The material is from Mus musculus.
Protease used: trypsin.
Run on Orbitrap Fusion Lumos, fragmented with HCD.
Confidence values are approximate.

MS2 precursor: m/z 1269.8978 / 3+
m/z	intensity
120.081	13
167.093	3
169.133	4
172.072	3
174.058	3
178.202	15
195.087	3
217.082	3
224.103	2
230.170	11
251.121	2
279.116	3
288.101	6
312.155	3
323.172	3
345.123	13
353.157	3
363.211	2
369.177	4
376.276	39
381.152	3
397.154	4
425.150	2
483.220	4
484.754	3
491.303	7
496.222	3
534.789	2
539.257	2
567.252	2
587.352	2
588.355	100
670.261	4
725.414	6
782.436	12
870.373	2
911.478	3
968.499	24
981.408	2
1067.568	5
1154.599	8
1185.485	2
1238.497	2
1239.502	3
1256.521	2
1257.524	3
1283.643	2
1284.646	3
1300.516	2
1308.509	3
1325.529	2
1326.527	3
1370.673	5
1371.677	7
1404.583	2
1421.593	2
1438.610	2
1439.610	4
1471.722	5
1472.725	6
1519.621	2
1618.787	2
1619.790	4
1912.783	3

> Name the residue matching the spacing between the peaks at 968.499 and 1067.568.
With a residue mass of 99.068, valine (V) matches the gap of 99.069.

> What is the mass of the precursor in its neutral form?
M = (m/z − 1.00728) × 3 = 3806.672 Da.

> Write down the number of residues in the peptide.
Number of residues: 33.

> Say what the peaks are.
376.276 -> y1 +K(+229.16), 491.303 -> y2 +D, 588.355 -> y3 +P, 725.414 -> y4 +H, 363.211 -> y4^2, 782.436 -> y5 +G, 911.478 -> y6 +E, 968.499 -> y7 +G, 484.754 -> y7^2, 1067.568 -> y8 +V, 1154.599 -> y9 +S, 1283.643 -> y10 +E, 1370.673 -> y11 +S, 1471.722 -> y12 +T, 1618.787 -> y13 +F, 174.058 -> b1 +(+42.01)-M, 288.101 -> b2 +N, 345.123 -> b3 +G, 1238.497 -> b11, 1325.529 -> b12 +S, 1438.610 -> b13 +L, 425.150 -> b4-NH3, 1308.509 -> b12-NH3, 1421.593 -> b13-NH3, 167.093 -> GH-CO internal, 172.072 -> NG internal, 195.087 -> GH internal, 217.082 -> SE internal, 251.121 -> FM-CO internal, 279.116 -> FM internal, 312.155 -> PVD internal, 369.177 -> GPVD internal, 381.152 -> GEGH internal, 120.081 -> Imm-F, 230.170 -> tag ion, 1239.502 -> b11 isotope, 1284.646 -> y10 isotope, 1326.527 -> b12 isotope, 1371.677 -> y11 isotope, 1472.725 -> y12 isotope, 1619.790 -> y13 isotope

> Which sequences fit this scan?
1. (+42.01)-MNGPVDGLC(+57.02)DHSLSEEGAFMFTSESVGEGHPDK(+229.16) - 0.99

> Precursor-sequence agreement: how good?
theoretical_mz=1269.8973; error=+0.4 ppm.